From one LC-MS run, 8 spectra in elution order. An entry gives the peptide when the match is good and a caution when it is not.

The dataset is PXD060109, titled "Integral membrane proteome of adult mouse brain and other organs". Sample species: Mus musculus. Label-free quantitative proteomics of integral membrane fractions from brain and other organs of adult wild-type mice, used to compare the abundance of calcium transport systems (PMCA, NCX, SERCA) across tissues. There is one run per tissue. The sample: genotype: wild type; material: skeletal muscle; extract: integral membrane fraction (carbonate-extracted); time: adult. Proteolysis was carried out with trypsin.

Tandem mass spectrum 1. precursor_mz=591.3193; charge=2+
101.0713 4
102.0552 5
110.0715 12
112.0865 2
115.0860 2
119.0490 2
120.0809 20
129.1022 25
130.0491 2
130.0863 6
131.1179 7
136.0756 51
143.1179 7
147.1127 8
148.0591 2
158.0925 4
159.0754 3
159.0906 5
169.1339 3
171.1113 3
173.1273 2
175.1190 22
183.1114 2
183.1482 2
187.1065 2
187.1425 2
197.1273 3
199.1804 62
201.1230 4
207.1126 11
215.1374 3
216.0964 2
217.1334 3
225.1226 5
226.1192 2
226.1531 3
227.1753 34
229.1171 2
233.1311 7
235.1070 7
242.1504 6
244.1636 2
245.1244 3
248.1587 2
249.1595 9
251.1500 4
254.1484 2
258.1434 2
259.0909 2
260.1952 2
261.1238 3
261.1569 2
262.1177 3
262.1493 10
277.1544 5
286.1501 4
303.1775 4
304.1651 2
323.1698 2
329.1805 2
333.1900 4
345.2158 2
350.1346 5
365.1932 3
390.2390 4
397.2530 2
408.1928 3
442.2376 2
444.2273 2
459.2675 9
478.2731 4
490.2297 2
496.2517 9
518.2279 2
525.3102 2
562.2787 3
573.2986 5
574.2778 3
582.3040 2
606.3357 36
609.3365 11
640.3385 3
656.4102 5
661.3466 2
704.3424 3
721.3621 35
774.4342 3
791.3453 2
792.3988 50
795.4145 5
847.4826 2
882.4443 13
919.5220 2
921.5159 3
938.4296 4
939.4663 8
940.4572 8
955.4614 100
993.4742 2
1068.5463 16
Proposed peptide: ILYADFK(fo)QR (0.90)
Share of listed intensity explained: 63%
Precursor neutral mass: 1180.624 Da
Ions assigned: imm. Q = 101.0713; imm. R-NH3 = 112.0865; imm. F = 120.0809; imm. Y = 136.0756; y1-NH3 = 158.0925; y1 = 175.1190; a2 = 199.1804; int YA-CO = 207.1126; b2 = 227.1753; int YA = 235.1070; int LY-CO = 249.1595; int LY = 277.1544; y2-NH3 = 286.1501; y2 = 303.1775; int FK(fo) = 304.1651; int YAD = 350.1346; b3 = 390.2390; y3-NH3 = 442.2376; y3 = 459.2675; int ADFK(fo) = 490.2297; y4 = 606.3357; y5-NH3 = 704.3424; y5 = 721.3621; y6 = 792.3988; y7-NH3 = 938.4296; y7 = 955.4614; y8 = 1068.5463

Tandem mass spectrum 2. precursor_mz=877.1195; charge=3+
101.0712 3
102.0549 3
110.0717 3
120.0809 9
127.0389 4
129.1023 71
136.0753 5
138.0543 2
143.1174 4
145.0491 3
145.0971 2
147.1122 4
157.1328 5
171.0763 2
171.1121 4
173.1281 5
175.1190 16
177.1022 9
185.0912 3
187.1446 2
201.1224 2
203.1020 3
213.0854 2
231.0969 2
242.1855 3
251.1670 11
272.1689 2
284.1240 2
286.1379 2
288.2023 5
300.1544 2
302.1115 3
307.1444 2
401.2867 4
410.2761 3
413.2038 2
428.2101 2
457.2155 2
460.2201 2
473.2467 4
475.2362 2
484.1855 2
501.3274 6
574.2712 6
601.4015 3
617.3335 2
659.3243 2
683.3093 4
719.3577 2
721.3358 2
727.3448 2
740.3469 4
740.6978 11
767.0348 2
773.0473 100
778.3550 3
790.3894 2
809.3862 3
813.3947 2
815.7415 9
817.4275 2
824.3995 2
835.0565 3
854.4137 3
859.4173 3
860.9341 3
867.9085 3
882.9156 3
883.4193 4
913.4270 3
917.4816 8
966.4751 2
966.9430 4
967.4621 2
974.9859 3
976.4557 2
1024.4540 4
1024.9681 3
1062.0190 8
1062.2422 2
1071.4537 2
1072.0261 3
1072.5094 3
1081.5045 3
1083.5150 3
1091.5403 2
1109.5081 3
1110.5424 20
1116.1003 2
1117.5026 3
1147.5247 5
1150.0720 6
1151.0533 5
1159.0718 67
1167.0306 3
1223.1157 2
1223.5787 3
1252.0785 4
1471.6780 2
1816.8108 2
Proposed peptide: ALKPPC(pam)DLSMQSVEIAGTTDGIRR (0.40)
Precursor neutral mass: 2628.337 Da
Ions assigned: imm. Q = 101.0712; imm. E = 102.0549; a2 = 157.1328; y1 = 175.1190; y4++ = 251.1670; int DGI = 286.1379; b4 = 410.2761; int LSMQ = 460.2201; int PPC(pam)D = 484.1855; y4 = 501.3274; y21+++ = 773.0473; y15++ = 817.4275; y16++ = 860.9341; y17++ = 917.4816; y18-NH3++ = 966.4751; y18++ = 974.9859; y19++ = 1062.0190; y20++ = 1110.5424; b22++ = 1150.0720; y21++ = 1159.0718; y22++ = 1223.1157

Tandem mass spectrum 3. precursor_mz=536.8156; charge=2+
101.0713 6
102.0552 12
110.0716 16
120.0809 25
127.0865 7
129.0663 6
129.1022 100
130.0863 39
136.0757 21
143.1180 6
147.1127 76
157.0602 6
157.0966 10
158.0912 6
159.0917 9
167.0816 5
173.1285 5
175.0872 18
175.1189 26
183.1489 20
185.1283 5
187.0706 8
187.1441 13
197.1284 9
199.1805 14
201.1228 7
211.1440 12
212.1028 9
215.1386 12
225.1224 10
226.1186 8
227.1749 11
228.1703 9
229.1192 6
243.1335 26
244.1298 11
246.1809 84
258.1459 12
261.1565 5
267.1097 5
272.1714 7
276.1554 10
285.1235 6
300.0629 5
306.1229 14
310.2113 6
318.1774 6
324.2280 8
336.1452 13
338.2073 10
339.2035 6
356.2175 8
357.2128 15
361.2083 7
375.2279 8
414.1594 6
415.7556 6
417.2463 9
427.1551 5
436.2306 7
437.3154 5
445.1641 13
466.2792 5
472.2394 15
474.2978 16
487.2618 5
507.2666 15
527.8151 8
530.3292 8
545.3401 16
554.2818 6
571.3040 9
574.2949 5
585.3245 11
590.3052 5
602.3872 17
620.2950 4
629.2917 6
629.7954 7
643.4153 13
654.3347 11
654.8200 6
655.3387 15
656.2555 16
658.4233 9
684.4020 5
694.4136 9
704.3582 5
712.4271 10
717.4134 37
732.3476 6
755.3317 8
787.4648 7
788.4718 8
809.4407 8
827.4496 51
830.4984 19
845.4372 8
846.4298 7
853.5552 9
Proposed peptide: (fo)-LTLDKLDVK (0.85)
Share of listed intensity explained: 46%
Organism: Mus musculus
Precursor neutral mass: 1071.617 Da
Ions assigned: y1-H2O = 129.1022; y1-NH3 = 130.0863; y1 = 147.1127; a2 = 215.1386; b2-H2O = 225.1224; y2-H2O = 228.1703; b2 = 243.1335; y2 = 246.1809; b3-H2O = 338.2073; b3 = 356.2175; int LDK = 357.2128; y3 = 361.2083; y7++ = 415.7556; y8++ = 466.2792; int DKLD = 472.2394; y4 = 474.2978; prec-H2O++ = 527.8151; y5 = 602.3872; b6-H2O = 694.4136; b6 = 712.4271; y6 = 717.4134; b7-H2O = 809.4407; b7 = 827.4496; y7 = 830.4984

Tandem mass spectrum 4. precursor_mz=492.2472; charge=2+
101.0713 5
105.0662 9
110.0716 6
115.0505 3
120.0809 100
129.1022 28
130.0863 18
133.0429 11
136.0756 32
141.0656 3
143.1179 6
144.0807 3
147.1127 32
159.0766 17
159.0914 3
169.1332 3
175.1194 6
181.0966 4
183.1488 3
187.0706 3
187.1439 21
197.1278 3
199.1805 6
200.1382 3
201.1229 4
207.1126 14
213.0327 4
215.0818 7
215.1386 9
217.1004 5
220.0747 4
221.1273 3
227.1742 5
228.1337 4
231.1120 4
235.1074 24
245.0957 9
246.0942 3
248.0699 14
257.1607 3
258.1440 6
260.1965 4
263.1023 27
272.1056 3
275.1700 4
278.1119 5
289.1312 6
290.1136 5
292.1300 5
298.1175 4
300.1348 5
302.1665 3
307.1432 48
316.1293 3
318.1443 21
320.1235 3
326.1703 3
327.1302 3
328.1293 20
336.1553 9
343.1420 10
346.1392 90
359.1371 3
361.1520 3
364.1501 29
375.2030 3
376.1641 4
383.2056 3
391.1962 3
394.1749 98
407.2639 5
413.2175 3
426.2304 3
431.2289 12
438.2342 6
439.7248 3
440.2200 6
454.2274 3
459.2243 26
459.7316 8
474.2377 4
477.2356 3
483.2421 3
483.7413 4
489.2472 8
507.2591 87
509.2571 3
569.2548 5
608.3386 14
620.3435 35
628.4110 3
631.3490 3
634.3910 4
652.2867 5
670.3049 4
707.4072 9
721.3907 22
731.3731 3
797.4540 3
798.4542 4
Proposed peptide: (fo)-SFTLISC(cam)K (0.90)
Share of listed intensity explained: 68%
Organism: Mus musculus
Precursor neutral mass: 982.480 Da
Ions assigned: imm. F = 120.0809; y1-H2O = 129.1022; y1-NH3 = 130.0863; imm. C(cam) = 133.0429; y1 = 147.1127; int TL-CO = 187.1439; int TL-H2O = 197.1278; int LI-CO = 199.1805; int IS = 201.1229; int TL = 215.1386; int SC(cam)-CO = 220.0747; int LI = 227.1742; a2 = 235.1074; int SC(cam) = 248.0699; b2 = 263.1023; y2-H2O = 289.1312; y2-NH3 = 290.1136; y2 = 307.1432; a3 = 336.1553; int ISC(cam)-H2O = 343.1420; b3-H2O = 346.1392; int ISC(cam) = 361.1520; b3 = 364.1501; y3-H2O = 376.1641; y3 = 394.1749; b4-H2O = 459.2243; int LISC(cam) = 474.2377; b4 = 477.2356; prec-H2O++ = 483.2421; prec-H2O++ M+1 = 483.7413; y4-H2O = 489.2472; y4 = 507.2591; y5 = 620.3435; y6 = 721.3907

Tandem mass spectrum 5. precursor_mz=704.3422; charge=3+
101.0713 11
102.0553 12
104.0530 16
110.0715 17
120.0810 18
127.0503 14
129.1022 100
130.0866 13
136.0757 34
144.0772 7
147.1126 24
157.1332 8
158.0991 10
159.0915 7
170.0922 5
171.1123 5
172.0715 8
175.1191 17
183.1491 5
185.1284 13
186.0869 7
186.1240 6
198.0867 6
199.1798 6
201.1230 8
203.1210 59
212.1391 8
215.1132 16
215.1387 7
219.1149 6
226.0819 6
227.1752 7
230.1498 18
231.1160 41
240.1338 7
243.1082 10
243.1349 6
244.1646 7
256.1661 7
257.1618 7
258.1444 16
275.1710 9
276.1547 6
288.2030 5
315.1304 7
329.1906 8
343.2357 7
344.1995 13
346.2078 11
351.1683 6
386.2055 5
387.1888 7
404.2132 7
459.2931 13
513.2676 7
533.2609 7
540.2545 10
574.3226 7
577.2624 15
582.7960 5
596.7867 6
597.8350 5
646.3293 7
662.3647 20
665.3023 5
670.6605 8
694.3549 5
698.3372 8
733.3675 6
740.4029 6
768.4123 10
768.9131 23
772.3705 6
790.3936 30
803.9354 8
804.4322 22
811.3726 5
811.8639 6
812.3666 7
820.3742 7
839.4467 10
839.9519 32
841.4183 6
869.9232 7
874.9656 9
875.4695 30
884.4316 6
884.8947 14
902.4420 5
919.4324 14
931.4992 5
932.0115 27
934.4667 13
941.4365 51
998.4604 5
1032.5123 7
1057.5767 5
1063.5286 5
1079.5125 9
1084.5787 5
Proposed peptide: TKLEQQVDDLEGSLEQEK and a sodium ion in place of a proton (+21.982 Da), position not fixed by the fragments (0.90)
Precursor neutral mass: 2110.005 Da
Ions assigned: imm. Q = 101.0713; imm. E = 102.0553; y1-H2O = 129.1022; y1-NH3 = 130.0866; y1 = 147.1126; b2-H2O = 212.1391; b2 = 230.1498; y2-H2O = 258.1444; y2 = 276.1547; b3 = 343.2357; y3-H2O = 386.2055; y3-NH3 = 387.1888; y3 = 404.2132; y4 = 533.2609; b9++ = 540.2545; b10++ = 596.7867; y5 = 646.3293; y17+++ = 670.6605; prec-H2O+++ = 698.3372; y6 = 733.3675; y7-H2O = 772.3705; y7 = 790.3936; y14-H2O++ = 811.3726; y14-NH3++ = 811.8639; y14-NH3++ M+1 = 812.3666; y14++ = 820.3742; y15++ = 884.8947; y8 = 919.4324; y16++ = 941.4365; y9 = 1032.5123; b9 = 1079.5125

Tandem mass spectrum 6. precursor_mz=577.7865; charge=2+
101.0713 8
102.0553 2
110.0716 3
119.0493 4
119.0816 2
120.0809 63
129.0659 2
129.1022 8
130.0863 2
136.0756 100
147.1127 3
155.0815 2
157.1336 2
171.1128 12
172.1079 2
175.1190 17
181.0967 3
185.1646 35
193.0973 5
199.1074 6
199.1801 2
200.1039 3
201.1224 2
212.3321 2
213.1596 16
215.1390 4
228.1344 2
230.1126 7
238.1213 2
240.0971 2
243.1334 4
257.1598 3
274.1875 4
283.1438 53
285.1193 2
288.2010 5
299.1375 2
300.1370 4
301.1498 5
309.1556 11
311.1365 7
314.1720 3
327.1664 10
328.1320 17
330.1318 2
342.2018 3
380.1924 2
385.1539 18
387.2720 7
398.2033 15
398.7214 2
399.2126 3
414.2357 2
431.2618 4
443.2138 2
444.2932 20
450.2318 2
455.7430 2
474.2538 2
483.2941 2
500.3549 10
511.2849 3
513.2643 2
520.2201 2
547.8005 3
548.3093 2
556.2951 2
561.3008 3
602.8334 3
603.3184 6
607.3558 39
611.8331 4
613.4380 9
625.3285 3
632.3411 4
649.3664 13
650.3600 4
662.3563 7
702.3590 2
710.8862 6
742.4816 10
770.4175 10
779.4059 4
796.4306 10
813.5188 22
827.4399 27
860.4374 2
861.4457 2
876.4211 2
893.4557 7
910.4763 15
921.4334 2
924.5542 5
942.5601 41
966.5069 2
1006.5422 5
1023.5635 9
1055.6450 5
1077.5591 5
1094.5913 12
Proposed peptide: C(pyrocam)ALGYYGIVR (0.70)
Precursor neutral mass: 1153.558 Da
Ions assigned: imm. Y = 136.0756; y1 = 175.1190; y2-NH3 = 257.1598; y2 = 274.1875; a3 = 300.1370; b3 = 328.1320; b4 = 385.1539; y3 = 387.2720; y4 = 444.2932; y5 = 607.3558; y6 = 770.4175; y7 = 827.4399

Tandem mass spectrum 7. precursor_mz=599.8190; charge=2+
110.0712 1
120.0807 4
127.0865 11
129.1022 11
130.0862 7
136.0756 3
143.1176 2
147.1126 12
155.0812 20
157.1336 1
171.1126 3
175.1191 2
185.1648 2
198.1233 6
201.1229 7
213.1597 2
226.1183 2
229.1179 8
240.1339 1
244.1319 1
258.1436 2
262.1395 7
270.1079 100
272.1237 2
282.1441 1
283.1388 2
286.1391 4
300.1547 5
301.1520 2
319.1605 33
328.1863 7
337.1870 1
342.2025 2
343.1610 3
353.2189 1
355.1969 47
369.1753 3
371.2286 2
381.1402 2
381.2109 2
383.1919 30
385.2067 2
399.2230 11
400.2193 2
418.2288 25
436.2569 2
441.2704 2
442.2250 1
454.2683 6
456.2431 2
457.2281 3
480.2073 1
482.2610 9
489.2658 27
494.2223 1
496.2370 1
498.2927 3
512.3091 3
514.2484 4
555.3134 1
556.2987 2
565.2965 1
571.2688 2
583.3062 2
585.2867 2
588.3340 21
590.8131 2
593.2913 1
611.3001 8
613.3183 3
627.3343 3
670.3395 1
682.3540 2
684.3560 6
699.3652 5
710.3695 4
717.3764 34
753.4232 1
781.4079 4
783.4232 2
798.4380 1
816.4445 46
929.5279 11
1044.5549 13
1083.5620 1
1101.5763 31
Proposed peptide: PGDIVEVAVGDK (0.99)
Share of listed intensity explained: 89%
Precursor neutral mass: 1197.623 Da
Ions assigned: a2 = 127.0865; y1-H2O = 129.1022; y1-NH3 = 130.0862; int VA-CO = 143.1176; y1 = 147.1126; b2 = 155.0812; int VA = 171.1126; int IV-CO = 185.1648; int DI-CO = 201.1229; int IV = 213.1597; int DI = 229.1179; y2-H2O = 244.1319; y2 = 262.1395; b3 = 270.1079; int VGD = 272.1237; int EVA-H2O = 282.1441; int GDI = 286.1391; int EVA = 300.1547; y3-H2O = 301.1520; y3 = 319.1605; int DIV = 328.1863; int IVE = 342.2025; int AVGD = 343.1610; a4 = 355.1969; b4 = 383.1919; int GDIV = 385.2067; int VEVA = 399.2230; y4-H2O = 400.2193; y4 = 418.2288; int IVEV = 441.2704; a5 = 454.2683; int DIVE = 457.2281; b5 = 482.2610; y5 = 489.2658; a6 = 583.3062; y6 = 588.3340; prec-H2O++ = 590.8131; b6-H2O = 593.2913; b6 = 611.3001; y7-H2O = 699.3652; b7 = 710.3695; y7 = 717.3764; b8 = 781.4079; y8-H2O = 798.4380; y8 = 816.4445; y9 = 929.5279; y10 = 1044.5549; y11-H2O = 1083.5620; y11 = 1101.5763

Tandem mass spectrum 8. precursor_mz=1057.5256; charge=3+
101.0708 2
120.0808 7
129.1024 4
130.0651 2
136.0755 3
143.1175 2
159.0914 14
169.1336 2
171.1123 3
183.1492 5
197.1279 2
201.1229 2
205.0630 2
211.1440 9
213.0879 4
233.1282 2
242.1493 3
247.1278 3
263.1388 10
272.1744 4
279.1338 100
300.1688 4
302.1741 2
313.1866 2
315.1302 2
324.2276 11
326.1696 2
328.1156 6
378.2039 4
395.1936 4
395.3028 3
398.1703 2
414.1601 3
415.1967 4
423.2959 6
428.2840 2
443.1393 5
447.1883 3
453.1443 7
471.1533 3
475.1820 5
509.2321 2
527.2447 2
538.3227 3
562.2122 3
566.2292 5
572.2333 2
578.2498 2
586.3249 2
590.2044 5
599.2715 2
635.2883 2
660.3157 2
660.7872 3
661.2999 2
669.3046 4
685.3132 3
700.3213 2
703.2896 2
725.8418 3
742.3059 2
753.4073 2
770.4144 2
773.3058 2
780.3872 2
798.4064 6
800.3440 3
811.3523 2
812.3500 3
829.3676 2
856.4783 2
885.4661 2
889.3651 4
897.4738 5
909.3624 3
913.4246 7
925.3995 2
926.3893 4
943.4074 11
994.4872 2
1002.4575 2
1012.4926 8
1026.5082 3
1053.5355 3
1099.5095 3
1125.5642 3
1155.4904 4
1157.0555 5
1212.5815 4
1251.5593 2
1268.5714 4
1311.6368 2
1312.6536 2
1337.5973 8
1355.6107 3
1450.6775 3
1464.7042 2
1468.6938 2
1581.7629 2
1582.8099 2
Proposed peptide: AVAQDNTENPDLSIIWIDPDDFPLLVPY (0.90)
Share of listed intensity explained: 61%
Organism: Mus musculus
Precursor neutral mass: 3169.555 Da
Ions assigned: imm. Q = 101.0708; imm. F = 120.0808; imm. Y = 136.0755; a2 = 143.1175; imm. W = 159.0914; int VP-CO = 169.1336; b2 = 171.1123; int PL-CO = 183.1492; int VP = 197.1279; int LS = 201.1229; int PL = 211.1440; int PD = 213.0879; b3 = 242.1493; int IW-CO = 272.1744; y2 = 279.1338; int IW = 300.1688; int AQD = 315.1302; int PLL = 324.2276; int PDL = 326.1696; int DPD = 328.1156; y3 = 378.2039; int WID = 415.1967; int PLLV = 423.2959; int DPDD = 443.1393; int PDDF = 475.1820; int PDDFP = 572.2333; b6 = 599.2715; int PDDFPL = 685.3132; b7 = 700.3213; b8-H2O = 811.3523; b8-NH3 = 812.3500; b8 = 829.3676; b9-H2O = 925.3995; b9-NH3 = 926.3893; b9 = 943.4074; b11 = 1155.4904; b12-NH3 = 1251.5593; b12 = 1268.5714; b13-H2O = 1337.5973; b13 = 1355.6107; b14-H2O = 1450.6775; b14 = 1468.6938; b15 = 1581.7629